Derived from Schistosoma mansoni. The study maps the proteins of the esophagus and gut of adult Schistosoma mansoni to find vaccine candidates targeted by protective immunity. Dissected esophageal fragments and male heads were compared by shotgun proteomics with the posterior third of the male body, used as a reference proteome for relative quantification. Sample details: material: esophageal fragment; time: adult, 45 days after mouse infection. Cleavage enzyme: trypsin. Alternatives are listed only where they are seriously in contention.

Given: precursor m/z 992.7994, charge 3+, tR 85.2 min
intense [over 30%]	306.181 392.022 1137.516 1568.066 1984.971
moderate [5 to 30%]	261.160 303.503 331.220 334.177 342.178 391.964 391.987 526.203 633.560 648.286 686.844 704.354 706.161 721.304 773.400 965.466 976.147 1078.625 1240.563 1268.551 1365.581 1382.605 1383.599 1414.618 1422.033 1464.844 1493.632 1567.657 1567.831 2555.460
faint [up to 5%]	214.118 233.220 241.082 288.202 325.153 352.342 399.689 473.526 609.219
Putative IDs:
#1 (+57.02)-YLEEEYIKDLLQNMGDNFSAEEIR 40%
Marked peaks:
1137.516  y10
306.181  a2
965.466  y8
704.354  y6
334.177  b2
1383.599  y12 13C
1382.605  y12
1365.581  y12-NH3
1240.563  b9
721.304  b5
1268.551  y11
1493.632  y13-NH3
288.202  y2